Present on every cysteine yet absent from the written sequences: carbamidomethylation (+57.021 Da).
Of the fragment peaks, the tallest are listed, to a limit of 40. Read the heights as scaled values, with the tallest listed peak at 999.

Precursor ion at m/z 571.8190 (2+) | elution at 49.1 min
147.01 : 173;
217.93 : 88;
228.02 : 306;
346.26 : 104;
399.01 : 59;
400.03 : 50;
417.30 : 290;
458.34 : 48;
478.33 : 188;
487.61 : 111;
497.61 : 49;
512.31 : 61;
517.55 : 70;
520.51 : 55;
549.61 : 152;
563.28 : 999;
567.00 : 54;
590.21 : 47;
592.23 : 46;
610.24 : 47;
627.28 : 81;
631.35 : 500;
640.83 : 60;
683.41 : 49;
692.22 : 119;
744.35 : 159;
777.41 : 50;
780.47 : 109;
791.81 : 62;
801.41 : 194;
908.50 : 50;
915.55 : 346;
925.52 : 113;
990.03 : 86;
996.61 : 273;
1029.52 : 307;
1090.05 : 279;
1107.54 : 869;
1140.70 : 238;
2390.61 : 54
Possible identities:
  LNNGLDVAQAK	99%
Modified residues: none; Formula: C48H83N15O17; Calculated monoisotopic mass: 1141.6091 Da; Precursor error: +12.5 ppm; Share of listed intensity explained: 62%; Cleavages seen: 10 of 10; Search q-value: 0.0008; From protein: Acyl-CoA dehydrogenase (acdA1, A0A975GL43); Position in protein: 314-324; Taxon: Desulfonema magnum; Neutral mass: 1141.623 Da
Matched peaks: 147.01: y1, 217.93: y2, 346.26: y3, 417.30: y4, 631.35: y6, 744.35: y7, 801.41: y8, 915.55: y9, 458.34: y9^2+, 1029.52: y10, 228.02: b2, 399.01: b4, 512.31: b5, 627.28: b6, 925.52: b9, 996.61: b10, 610.24: b6-NH3, 780.47: b8-NH3, 908.50: b9-NH3, 563.28: parent-H2O^2+

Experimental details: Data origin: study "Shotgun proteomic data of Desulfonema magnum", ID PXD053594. Organism: Desulfonema magnum str. Montpellier. Experimental condition: material: cells; medium: benzoate; extract: whole-cell lysate, in-solution tryptic digest (shotgun). Proteins were digested with trypsin. Spectrometer: Bruker Daltonics amaZon series. Fragment tolerance: 0.5 m/z.